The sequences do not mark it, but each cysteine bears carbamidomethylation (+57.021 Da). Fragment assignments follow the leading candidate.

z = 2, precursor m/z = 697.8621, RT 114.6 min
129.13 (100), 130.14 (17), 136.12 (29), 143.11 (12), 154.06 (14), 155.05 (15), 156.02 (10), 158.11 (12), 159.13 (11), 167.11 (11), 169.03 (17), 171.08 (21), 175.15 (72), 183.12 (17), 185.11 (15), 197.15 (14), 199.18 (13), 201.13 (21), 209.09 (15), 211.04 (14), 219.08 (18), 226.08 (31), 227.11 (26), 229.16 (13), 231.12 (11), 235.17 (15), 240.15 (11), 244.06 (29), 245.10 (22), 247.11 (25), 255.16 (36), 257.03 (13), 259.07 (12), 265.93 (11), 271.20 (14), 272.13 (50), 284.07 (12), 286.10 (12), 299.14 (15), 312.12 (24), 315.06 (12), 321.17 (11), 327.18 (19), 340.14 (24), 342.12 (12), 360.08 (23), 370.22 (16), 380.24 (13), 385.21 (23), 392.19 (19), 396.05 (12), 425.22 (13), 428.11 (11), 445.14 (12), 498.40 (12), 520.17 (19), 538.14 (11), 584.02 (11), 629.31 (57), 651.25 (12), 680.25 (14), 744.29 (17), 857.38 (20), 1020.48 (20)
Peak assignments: 175.15: y1; 272.13: y2; 385.21: y3; 498.40: y4; 629.31: y5; 744.29: y6; 857.38: y7; 1020.48: y8; 247.11: b2; 538.14: b4; 651.25: b5; 520.17: b4-H2O; 219.08: a2; 136.12: immonium Y
What it could be:
  MDKYIDMLIPR	0.99
PTMs: none | Chemical formula: C62H103N15O17S2 | Precursor mass error: -0.1 ppm | Bond coverage: 9 of 10 | Source protein: Gamma-glutamyl phosphate reductase (proA, Q8X7N4) | Position in protein: 190-200 | Organism: Escherichia coli | Residues whose order the peaks leave open: M1-D2

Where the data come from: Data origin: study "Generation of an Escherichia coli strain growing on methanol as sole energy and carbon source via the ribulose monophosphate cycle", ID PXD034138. Species: Escherichia coli. Proteolytic enzyme: trypsin. Acquisition was done on Orbitrap Fusion Lumos. Expect fragment mass errors of up to 0.5 m/z.